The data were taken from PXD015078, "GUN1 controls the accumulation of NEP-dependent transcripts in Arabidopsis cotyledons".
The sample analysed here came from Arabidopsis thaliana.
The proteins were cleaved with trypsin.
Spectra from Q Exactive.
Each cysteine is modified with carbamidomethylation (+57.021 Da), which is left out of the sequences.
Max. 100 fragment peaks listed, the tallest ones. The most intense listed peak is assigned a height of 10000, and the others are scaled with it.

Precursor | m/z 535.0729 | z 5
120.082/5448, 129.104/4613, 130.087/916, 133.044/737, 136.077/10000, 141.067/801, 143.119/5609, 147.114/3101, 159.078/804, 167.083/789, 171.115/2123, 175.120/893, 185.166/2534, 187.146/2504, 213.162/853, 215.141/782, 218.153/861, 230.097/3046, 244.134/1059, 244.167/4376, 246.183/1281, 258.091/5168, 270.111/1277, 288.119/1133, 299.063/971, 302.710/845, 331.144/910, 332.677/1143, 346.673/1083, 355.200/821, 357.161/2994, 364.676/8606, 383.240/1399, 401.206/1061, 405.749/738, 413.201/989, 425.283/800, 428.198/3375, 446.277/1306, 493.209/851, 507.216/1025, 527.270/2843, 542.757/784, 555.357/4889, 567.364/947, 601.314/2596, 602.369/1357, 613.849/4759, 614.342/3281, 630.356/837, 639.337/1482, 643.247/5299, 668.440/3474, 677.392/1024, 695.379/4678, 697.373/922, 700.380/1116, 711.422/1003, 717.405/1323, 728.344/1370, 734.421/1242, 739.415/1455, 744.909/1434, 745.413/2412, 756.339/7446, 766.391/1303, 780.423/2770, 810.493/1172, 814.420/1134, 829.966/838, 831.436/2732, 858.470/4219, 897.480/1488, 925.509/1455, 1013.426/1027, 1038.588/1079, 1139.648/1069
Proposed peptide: TAHEM(+15.99)GIPCVAVYSTIDKDALHVK, probability 99%
Mods: oxidation on M5
Calculated monoisotopic mass: 2670.3146 Da
Mass error: +5.1 ppm
Share of listed intensity explained: 44%
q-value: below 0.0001
Measured neutral mass: 2670.328 Da
Order taken from the database: T1-G6, P8-C9, K18-D19, A20-L21
Interpreted peaks:
- 129.10: y1-H2O
- 130.09: y1-NH3
- 133.04: C(cam) immonium
- 136.08: Y immonium
- 147.11: y1
- 246.18: y2
- 331.14: internal-CVA
- 357.16: internal-PCV
- 383.24: y3
- 405.75: y7 2+
- 428.20: internal-GIPC
- 507.22: b9 2+
- 527.27: internal-PCVAV
- 567.36: y5
- 613.85: y11 2+
- 639.34: y17 3+
- 643.25: b6
- 695.38: y12 2+
- 728.34: a7
- 744.91: y13 2+
- 745.41: y13 2+ M+1
- 756.34: b7
- 780.42: y14 2+
- 810.49: y7
- 829.97: y15 2+
- 925.51: y8
- 1013.43: b9
- 1038.59: y9
- 1139.65: y10